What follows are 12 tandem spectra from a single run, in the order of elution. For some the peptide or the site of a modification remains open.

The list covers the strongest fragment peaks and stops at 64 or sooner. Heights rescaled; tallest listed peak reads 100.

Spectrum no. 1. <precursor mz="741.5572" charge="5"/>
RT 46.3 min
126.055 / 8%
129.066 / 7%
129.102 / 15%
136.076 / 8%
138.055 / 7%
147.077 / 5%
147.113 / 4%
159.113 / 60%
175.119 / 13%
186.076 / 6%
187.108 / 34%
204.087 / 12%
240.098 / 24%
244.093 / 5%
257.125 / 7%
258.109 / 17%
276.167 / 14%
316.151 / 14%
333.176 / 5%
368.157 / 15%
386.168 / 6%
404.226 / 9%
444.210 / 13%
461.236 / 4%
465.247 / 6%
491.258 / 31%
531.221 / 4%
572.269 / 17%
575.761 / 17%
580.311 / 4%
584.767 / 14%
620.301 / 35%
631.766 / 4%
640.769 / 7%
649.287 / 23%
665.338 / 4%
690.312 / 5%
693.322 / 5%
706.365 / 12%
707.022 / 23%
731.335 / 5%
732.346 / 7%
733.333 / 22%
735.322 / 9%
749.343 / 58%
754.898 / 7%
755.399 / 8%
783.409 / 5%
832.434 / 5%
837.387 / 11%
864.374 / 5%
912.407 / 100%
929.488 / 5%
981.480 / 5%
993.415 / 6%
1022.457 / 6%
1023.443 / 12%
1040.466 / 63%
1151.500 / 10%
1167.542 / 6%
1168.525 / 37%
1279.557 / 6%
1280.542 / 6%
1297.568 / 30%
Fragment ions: y1 +K = 147.113 | y7 = 832.434 | y8 +P = 929.488 | y8^2 = 465.247 | y13^2 = 706.365 | y14^2 +P = 754.898 | b4 = 444.210 | y1-H2O = 129.102 | y14^2 13C = 755.399
Peptide call: KGEEEGVGGVGANH(+57.02)APPDDNHAPPAADKPPPEPQHK
Probability: 0.15
Alternatives: KGEEEGVGGVGANHAPPDDNH(+57.02)APPAADKPPPEPQHK, 0.15

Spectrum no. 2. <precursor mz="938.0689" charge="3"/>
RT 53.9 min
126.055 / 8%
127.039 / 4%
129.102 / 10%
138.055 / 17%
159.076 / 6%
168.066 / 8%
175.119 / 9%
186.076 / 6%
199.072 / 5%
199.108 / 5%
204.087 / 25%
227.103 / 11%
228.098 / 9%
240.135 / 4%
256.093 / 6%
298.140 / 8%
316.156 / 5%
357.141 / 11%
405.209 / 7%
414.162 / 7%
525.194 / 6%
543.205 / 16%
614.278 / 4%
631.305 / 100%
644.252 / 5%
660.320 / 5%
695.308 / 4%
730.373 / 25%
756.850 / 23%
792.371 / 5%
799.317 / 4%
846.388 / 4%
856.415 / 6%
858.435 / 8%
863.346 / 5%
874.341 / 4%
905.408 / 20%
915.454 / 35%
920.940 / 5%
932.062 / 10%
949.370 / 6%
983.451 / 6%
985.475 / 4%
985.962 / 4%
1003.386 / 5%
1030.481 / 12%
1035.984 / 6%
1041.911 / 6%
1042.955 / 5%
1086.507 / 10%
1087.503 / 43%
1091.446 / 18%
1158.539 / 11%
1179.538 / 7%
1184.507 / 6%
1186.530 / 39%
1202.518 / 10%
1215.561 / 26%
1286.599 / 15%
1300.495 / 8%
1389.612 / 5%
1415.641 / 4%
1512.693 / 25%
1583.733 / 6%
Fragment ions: y1 +R = 175.119 | y3 +TE = 405.209 | y5 +PE = 631.305 | y5^2 = 316.156 | y6 +V = 730.373 | y7 +Q = 858.435 | y8 +G = 915.454 | y9 +D = 1030.481 | y10 +G = 1087.503 | y11 +A = 1158.539 | y12 +G = 1215.561 | y13 +A = 1286.599 | y14 +E = 1415.641 | y15 +P = 1512.693 | y15^2 = 756.850 | y16 +A = 1583.733 | y16^2 = 792.371 | y17^2 +K = 856.415 | y18^2 +E = 920.940 | y20^2 +TE = 1035.984 | y21^2 +T = 1086.507 | y23^2 +GE = 1179.538 | b2 +TG = 159.076 | b12 = 1300.495 | b15^2 +PEA = 799.317 | b17^2 +GA = 863.346 | b19^2 +GD = 949.370 | b21^2 +GQ = 1041.911 | b22^2 +V = 1091.446 | y5-NH3 = 614.278 | b3-H3PO4 = 228.098 | b4-H3PO4 = 357.141 | b5-H3PO4 = 414.162 | b6-H3PO4 = 543.205 | b7-H3PO4 = 644.252 | b9-H3PO4 = 874.341 | b10-H3PO4 = 1003.386 | b12-H3PO4 = 1202.518 | p-H3PO4^3 = 905.408 | p-H2O^3 = 932.062 | int(PE-CO) = 199.108 | int(PE) = 227.103 | int(APE) = 298.140
Peptide call: TGS(+79.97)EGETTEEKAPEAGAGDGQVPETER
Probability: 0.90
Bond coverage: 20 of 26; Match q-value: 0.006; Species: Bombyx mori

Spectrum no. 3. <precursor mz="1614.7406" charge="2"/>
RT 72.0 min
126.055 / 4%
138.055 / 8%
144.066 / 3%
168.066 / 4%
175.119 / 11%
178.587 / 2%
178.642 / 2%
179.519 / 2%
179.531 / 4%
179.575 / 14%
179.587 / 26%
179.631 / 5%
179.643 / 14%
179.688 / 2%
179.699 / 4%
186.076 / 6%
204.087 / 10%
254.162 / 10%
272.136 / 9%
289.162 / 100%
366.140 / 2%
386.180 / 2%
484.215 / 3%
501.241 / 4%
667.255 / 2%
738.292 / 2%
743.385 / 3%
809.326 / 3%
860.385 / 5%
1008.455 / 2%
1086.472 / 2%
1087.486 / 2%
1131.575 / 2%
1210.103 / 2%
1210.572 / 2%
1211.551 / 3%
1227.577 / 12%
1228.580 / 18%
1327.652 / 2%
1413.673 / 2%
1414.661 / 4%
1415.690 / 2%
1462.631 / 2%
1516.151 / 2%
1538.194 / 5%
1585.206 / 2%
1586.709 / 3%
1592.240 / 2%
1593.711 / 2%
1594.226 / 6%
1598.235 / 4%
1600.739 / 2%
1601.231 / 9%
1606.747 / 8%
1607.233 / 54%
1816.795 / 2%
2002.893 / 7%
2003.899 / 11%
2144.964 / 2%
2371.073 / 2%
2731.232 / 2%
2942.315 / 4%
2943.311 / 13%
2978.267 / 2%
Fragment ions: y1 +R = 175.119 | y2 +N = 289.162 | y4 +PN(+0.98) = 501.241 | y8 = 860.385 | y10 +PE = 1086.472 | b2 +RP = 254.162 | b6 = 743.385 | b11 = 1227.577 | b13 +VS = 1413.673 | y2-NH3 = 272.136 | y3-H2O = 386.180 | y4-NH3 = 484.215
Peptide call: RPPYTQPGSQDVSPGGGSPYNPESGSQPN(+0.98)NR
Probability: 0.90
Bond coverage: 9 of 30

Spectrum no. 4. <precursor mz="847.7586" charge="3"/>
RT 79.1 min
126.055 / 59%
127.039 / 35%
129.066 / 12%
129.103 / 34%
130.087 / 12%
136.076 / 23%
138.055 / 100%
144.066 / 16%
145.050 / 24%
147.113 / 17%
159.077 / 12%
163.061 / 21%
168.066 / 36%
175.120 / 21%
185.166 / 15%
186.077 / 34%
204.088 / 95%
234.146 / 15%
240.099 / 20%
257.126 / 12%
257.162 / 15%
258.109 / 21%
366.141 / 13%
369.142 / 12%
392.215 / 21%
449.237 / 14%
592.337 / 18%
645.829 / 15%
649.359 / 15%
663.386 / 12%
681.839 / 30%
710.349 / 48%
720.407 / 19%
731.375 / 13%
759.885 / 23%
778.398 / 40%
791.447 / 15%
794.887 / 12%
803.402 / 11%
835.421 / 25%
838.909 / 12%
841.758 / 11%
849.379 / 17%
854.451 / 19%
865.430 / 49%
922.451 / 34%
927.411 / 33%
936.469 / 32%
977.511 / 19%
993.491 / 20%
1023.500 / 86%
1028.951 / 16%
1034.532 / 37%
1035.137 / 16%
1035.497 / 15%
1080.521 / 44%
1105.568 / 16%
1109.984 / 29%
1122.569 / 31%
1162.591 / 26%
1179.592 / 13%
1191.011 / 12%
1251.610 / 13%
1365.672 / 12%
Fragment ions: y1 +K = 147.113 | y2 +S = 234.146 | y4 +SA = 392.215 | y6 +SL = 592.337 | y8 +GE = 778.398 | y9 +S = 865.430 | y10 +A = 936.469 | y11 +S = 1023.500 | y12 +V = 1122.569 | y13 +E = 1251.610 | b6 = 720.407 | b9 +QGE = 1034.532 | b10 +Q = 1162.591 | b11^2 +Q = 645.829 | b12^2 +E = 710.349 | b13^2 +V = 759.885 | b14^2 +S = 803.402 | y1-H2O = 129.103 | y1-NH3 = 130.087 | b14-NH3^2 = 794.887 | a2 = 185.166 | p-H2O^3 = 841.758 | int(AQG) = 257.126
Peptide call: IVEH(+57.02)LAQGEQQEVSASGESLSASK
Probability: 0.45
Alternatives: IVEHLAQGE(+57.02)QQEVSASGESLSASK, 0.20; IVE(+57.02)HLAQGEQQEVSASGESLSASK, 0.05

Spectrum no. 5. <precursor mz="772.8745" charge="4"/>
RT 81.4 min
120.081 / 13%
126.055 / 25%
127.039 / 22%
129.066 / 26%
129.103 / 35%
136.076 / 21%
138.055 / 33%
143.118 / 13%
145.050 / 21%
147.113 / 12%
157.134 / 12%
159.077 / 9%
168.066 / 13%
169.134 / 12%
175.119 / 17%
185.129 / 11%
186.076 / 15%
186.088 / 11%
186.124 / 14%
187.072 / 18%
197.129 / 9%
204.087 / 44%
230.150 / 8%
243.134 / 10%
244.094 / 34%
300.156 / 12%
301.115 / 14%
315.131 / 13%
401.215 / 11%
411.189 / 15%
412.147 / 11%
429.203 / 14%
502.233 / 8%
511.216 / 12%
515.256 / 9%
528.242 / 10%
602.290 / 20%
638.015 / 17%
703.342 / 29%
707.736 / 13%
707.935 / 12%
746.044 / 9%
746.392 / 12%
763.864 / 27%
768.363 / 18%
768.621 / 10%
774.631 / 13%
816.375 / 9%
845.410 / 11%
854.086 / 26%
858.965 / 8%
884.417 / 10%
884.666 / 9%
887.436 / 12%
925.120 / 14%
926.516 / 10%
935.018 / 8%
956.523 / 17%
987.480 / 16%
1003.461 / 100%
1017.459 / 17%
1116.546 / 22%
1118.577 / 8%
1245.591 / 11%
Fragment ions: y1 +R = 175.119 | y3 +PE = 401.215 | y4 +N = 515.256 | y5 +S = 602.290 | y6 +T = 703.342 | y8 +AA = 845.410 | y10 +GD = 1017.459 | b2 +IA = 185.129 | b8 = 816.375 | a2 = 157.134
Peptide call: IASDSENVAMDEKPVVEQGAGDAATSNPER via the M+1 peak
Probability: 0.85
Bond coverage: 9 of 29; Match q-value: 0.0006; Species: Bombyx mori

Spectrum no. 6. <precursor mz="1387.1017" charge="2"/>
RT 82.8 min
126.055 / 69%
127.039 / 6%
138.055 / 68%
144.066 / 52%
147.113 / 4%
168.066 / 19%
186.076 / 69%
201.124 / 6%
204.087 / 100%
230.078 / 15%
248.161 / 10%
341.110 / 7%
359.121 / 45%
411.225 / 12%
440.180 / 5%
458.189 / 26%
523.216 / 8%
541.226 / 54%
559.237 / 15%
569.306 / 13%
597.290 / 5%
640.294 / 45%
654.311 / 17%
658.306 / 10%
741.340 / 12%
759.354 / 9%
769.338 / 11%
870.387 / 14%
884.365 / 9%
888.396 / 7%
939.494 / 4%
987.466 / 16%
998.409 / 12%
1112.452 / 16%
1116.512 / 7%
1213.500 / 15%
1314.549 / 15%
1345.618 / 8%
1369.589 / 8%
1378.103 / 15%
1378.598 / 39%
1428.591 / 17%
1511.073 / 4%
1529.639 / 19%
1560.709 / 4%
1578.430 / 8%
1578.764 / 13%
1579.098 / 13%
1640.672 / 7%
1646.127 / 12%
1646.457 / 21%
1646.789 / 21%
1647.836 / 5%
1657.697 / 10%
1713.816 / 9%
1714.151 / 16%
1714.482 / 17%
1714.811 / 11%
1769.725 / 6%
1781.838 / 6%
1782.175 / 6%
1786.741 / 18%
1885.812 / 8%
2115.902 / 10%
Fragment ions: y1 +K = 147.113 | y2 +T = 248.161 | y3 +Y = 411.225 | y5 +GE = 597.290 | y6 +G = 654.311 | y7 +D = 769.338 | y8 +D = 884.365 | y9 +N = 998.409 | y10 +N = 1112.452 | y11 +T = 1213.500 | y12 +T = 1314.549 | y13 +N = 1428.591 | y14 +T = 1529.639 | y15 +Q = 1657.697 | y16 +E = 1786.741 | y17 +V = 1885.812 | y19 +TE = 2115.902 | b2 +(+57.02)-DG = 230.078 | b3 +E = 359.121 | b4 +V = 458.189 | b5 +T = 559.237 | b6 +V = 658.306 | b7 +T = 759.354 | b8 +E = 888.396 | b9 +V = 987.466 | b10 +E = 1116.512 | b12 +QT = 1345.618 | b14 +NT = 1560.709 | y15-NH3 = 1640.672 | y16-NH3 = 1769.725 | b3-H2O = 341.110 | b4-H2O = 440.180 | b5-H2O = 541.226 | b6-H2O = 640.294 | b7-H2O = 741.340 | b8-H2O = 870.387 | p-H2O^2 = 1378.103 | p-NH3^2 = 1378.598 | int(VT) = 201.124
Peptide call: (+57.02)-DGEVTVTEVEQTNTTNNDDGGEYTK
Probability: 0.70

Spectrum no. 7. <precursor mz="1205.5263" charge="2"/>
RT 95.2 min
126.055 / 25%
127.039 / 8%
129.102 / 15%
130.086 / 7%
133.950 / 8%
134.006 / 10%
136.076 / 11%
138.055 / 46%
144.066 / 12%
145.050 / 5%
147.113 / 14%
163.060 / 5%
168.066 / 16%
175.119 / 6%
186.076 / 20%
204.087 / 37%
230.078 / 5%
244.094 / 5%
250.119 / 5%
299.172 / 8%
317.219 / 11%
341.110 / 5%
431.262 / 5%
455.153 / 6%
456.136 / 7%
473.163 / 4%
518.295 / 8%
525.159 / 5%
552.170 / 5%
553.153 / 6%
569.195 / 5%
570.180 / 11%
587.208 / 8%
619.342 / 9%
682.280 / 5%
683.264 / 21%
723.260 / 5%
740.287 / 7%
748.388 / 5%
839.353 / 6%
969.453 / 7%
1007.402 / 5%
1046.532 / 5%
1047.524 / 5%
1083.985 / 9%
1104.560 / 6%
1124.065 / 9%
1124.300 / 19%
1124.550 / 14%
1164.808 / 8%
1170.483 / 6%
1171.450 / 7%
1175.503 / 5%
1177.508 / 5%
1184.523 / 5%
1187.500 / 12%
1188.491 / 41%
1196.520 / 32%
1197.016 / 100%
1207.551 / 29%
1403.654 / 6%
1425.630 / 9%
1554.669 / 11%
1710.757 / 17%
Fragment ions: y1 +K = 147.113 | y3 +GI = 317.219 | y4 +N = 431.262 | y5 +S = 518.295 | y6 +T = 619.342 | y7 +E = 748.388 | y13 = 1403.654 | y14 +E(+21.98) = 1554.669 | y16 +GV = 1710.757 | y18^2 +NI = 969.453 | y20^2 +ND = 1083.985 | b2 +QD = 244.094 | b4 +ND = 473.163 | b5 +N = 587.208 | b9 = 1007.402 | y1-H2O = 129.102 | y1-NH3 = 130.086 | b3-NH3 = 341.110 | b4-H2O = 455.153 | b4-NH3 = 456.136 | b5-H2O = 569.195 | b5-NH3 = 570.180 | b6-H2O = 682.280 | b6-NH3 = 683.264 | b7-NH3 = 740.287 | b8-NH3 = 839.353 | p-H2O^2 = 1196.520 | p-NH3^2 = 1197.016 | int(DN) = 230.078 | Imm-Y = 136.076
Peptide call: QDNDNIGVEGYNTGYETSNGIK with a sodium ion in place of a proton (+21.982 Da); the site is not settled
Probability: 0.90
Species: Bombyx mori

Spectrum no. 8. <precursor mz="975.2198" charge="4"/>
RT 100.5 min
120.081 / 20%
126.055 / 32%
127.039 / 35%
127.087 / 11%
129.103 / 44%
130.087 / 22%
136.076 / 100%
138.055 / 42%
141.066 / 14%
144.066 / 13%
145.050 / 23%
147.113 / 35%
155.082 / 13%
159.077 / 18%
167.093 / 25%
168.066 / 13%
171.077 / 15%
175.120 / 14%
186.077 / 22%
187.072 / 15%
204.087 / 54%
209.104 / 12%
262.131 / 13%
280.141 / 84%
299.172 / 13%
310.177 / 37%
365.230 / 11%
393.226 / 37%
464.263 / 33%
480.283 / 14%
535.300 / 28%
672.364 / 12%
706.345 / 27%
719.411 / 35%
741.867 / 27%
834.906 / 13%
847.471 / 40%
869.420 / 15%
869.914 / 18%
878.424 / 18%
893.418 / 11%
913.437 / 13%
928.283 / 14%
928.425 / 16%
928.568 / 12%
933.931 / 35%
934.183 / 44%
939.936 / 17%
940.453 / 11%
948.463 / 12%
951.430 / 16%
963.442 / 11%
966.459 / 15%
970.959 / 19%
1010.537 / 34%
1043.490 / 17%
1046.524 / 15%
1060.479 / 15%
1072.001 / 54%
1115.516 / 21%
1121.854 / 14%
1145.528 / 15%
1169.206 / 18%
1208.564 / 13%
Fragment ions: y1 +K = 147.113 | y2 +Y = 310.177 | y4 +GL = 480.283 | y7 +PAA = 719.411 | y9 +GA = 847.471 | y10 +Y = 1010.537 | y18^2 = 913.437 | y21^2 +PGY = 1072.001 | y22^2 +S = 1115.516 | y23^2 +W = 1208.564 | y33^3 = 1121.854 | y34^3 +A = 1145.528 | y35^3 +A = 1169.206 | b3 +AAH = 280.141 | b4 +L = 393.226 | b5 +A = 464.263 | b6 +A = 535.300 | b7 +H = 672.364 | b15^2 = 706.345 | b16^2 +A = 741.867 | b17^2 +W = 834.906 | b18^2 +S = 878.424 | b29^3 = 963.442 | b32^3 +YGA = 1060.479 | y1-H2O = 129.103 | y1-NH3 = 130.087 | b3-H2O = 262.131 | b18-H2O^2 = 869.420 | b18-NH3^2 = 869.914 | a4 = 365.230 | p-NH3^4 = 970.959 | int(PG-CO) = 127.087 | int(AS-H2O) = 141.066 | int(PG) = 155.082 | int(AS) = 159.077 | int(DA) = 187.072 | int(AH) = 209.104 | Imm-Y = 136.076
Peptide call: AAHLAAHAQASTSHGAWSPGYGGYASDAH(+57.02)YGAPAAGLYK
Probability: 0.30
Alternatives: AAHLAAHAQASTSHGAWSPGYGGYASD(+57.02)AHYGAPAAGLYK, 0.05

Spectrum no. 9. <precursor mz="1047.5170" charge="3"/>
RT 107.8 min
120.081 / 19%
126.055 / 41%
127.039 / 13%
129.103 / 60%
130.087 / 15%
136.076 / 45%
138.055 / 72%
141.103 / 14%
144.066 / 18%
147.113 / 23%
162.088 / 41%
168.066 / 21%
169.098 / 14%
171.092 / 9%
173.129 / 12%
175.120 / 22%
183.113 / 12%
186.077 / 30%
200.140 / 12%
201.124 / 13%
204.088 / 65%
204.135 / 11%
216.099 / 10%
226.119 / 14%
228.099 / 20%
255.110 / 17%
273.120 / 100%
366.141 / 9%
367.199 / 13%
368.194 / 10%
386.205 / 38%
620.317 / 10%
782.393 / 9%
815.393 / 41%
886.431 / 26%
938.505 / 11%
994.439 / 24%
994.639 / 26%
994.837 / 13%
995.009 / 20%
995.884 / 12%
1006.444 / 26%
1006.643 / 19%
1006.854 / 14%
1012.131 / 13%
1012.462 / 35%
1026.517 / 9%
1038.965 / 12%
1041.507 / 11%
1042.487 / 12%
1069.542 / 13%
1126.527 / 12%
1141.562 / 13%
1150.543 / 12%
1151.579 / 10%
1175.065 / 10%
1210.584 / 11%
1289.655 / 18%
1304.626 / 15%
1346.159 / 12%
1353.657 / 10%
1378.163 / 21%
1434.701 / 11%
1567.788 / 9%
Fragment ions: y1 +K = 147.113 | y9 = 1126.527 | y11 +QV = 1353.657 | y13 +TI = 1567.788 | y20^2 = 1175.065 | y21^2 +A = 1210.584 | y23^2 +ST = 1304.626 | y24^2 +F = 1378.163 | y25^2 +I = 1434.701 | b2 +(+57.02)-SQ = 273.120 | b3 +I = 386.205 | y1-H2O = 129.103 | y1-NH3 = 130.087 | y11-CH4SO = 1289.655 | y24-CH4SO^2 = 1346.159 | b2-H2O = 255.110 | b3-H2O = 368.194 | p-H2O^3 = 1041.507 | Imm-F = 120.081 | Imm-Y = 136.076
Peptide call: (+57.02)-SQIFSTASDNQHTVTIQVYEGERPM(+15.99)TK
Probability: 0.25
Alternatives: (+57.02)-SQIFSTASDNQHTVTIQVYEGERP(+15.99)MTK, 0.15

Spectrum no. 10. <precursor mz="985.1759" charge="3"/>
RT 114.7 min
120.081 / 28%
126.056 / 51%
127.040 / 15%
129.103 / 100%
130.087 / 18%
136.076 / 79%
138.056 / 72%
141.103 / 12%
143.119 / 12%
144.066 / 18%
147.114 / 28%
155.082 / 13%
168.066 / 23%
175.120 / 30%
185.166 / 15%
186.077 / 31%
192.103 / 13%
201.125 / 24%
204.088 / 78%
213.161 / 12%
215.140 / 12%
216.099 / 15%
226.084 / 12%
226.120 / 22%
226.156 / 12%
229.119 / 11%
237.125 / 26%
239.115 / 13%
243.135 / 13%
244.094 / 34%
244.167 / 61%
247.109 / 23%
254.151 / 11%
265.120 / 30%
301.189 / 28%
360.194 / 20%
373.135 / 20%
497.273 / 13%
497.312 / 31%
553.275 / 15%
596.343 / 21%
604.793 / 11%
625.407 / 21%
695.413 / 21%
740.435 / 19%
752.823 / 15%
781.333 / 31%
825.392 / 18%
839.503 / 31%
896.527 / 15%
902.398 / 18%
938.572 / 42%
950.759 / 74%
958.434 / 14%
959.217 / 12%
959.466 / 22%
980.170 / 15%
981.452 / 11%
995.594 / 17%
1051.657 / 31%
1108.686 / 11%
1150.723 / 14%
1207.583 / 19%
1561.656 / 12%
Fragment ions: y1 +K = 147.114 | y2 +P = 244.167 | y5 +PGV = 497.312 | y6 +K = 625.407 | y7 +D = 740.435 | y8 +V = 839.503 | y9 +V = 938.572 | y10 +I = 1051.657 | y11 +V = 1150.723 | b2 +YT = 265.120 | b15 = 1561.656 | b15^2 = 781.333 | b17^2 +IE = 902.398 | y1-H2O = 129.103 | y1-NH3 = 130.087 | y2-H2O = 226.156 | b2-H2O = 247.109 | b3-H2O = 360.194 | a2 = 237.125 | int(PGV) = 254.151 | Imm-Y = 136.076
Peptide call: YTISASNAH(+57.02)GNDSADIEVIVVDKPGVPK
Probability: 0.25

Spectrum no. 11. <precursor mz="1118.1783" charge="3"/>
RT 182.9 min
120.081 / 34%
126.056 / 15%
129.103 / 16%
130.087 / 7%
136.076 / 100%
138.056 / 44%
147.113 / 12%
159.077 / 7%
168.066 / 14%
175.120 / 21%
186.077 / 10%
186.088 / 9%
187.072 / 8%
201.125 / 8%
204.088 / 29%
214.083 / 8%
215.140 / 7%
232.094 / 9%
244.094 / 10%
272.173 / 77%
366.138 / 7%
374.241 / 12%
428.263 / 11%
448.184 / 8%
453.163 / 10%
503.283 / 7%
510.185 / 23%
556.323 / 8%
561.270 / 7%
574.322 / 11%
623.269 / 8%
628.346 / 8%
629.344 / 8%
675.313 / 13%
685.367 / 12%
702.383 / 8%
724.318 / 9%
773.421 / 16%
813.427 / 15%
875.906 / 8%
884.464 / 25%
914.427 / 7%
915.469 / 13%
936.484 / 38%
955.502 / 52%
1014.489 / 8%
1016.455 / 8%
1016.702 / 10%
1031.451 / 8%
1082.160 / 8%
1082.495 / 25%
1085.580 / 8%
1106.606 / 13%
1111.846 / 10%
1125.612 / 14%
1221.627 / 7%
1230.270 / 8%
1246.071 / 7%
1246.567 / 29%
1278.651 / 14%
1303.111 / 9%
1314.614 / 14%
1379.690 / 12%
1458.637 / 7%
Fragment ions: y1 +R = 175.120 | y2 +P = 272.173 | y4 +GV = 428.263 | y5 +Q = 556.323 | y6 +E = 685.367 | y7 +Q = 813.427 | y8 +A = 884.464 | y9 +A = 955.502 | y11 +GI = 1125.612 | b4 = 448.184 | b5 +I = 561.270 | b6 +N = 675.313 | b10 = 1031.451 | b13 +YTY = 1458.637 | int(QG) = 186.088 | int(NE) = 244.094 | Imm-F = 120.081 | Imm-Y = 136.076
Peptide call: FGNEINPDGSYTYFYETNN(+0.98)GIAAQEQGVPR
Probability: 0.65
Alternatives: FGNEINPDGSYTYFYETN(+0.98)NGIAAQEQGVPR, 0.10; FGNEINPDGSYTYFYETNNGIAAQEQGVPR via the M+1 peak, 0.10
Species: Bombyx mori

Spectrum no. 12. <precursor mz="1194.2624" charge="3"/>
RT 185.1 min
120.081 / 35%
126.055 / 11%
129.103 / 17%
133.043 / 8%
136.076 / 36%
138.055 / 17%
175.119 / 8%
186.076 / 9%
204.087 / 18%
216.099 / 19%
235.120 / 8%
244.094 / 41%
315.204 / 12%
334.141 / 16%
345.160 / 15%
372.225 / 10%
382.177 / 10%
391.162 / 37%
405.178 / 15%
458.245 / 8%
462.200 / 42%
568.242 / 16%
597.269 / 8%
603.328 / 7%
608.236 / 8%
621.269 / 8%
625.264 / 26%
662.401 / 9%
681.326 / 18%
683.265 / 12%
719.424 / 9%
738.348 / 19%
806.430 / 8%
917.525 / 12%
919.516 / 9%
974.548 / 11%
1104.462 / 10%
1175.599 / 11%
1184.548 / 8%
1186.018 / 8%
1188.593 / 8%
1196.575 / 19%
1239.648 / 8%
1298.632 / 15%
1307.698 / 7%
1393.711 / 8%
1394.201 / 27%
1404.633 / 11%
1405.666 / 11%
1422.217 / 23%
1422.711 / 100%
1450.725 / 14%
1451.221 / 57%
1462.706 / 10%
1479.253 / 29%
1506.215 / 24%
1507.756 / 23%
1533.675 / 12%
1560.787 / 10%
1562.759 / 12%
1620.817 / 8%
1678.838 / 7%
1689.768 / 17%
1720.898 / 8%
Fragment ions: y3 +PKA = 315.204 | y6 +PHI = 662.401 | y9 +PSA = 917.525 | y16 = 1620.817 | y28^2 = 1422.217 | b2 +(+57.02)-GE = 244.094 | b3 +F = 391.162 | b4 +A = 462.200 | b5 +Y = 625.264 | b6 +I = 738.348 | a2 = 216.099 | a5 = 597.269 | int(FAY) = 382.177 | int(PSAPHI) = 603.328 | Imm-F = 120.081 | Imm-Y = 136.076
Peptide call: (+57.02)-GEFAYIGPDGVTYAVTYVANEGGFQPSAPHIPKA
Probability: 0.35

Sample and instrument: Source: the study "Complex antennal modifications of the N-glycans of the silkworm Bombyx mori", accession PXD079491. Sample from Bombyx mori. Digest: trypsin. Instrument: Q Exactive HF; fragmentation: HCD.